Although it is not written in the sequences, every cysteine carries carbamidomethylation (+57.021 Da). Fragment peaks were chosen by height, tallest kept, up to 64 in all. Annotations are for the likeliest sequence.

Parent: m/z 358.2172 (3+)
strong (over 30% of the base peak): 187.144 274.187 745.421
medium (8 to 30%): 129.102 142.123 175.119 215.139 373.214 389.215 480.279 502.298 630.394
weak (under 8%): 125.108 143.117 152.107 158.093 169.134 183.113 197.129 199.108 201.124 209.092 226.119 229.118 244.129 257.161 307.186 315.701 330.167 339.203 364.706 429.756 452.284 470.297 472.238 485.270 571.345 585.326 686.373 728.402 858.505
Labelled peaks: 175.119 = y1 +R, 274.187 = y2 +V, 389.215 = y3 +D, 502.298 = y4 +L, 630.394 = y5 +K, 315.701 = y5++, 745.421 = y6 +D, 373.214 = y6++, 858.505 = y7 +L, 429.756 = y7++, 480.279 = y8++ +T, 215.139 = b2 +LT, 571.345 = b5 +LDK, 158.093 = y1-NH3, 257.161 = y2-NH3, 485.270 = y4-NH3, 307.186 = y5-NH3++, 197.129 = b2-H2O, 187.144 = a2, 201.124 = internal LD-CO, 229.118 = internal LD, 244.129 = internal DK, 330.167 = internal TLD, 470.297 = internal LDKL, 472.238 = internal DKLD
Leading candidate: LTLDKLDVR
Estimated probability: 99%
Mass error: +0.9 ppm
Explained intensity: 81%
Observed mass: 1071.630 Da

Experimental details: The biological source of the sample is Homo sapiens. Digestion enzyme: trypsin. Ions fragmented via HCD.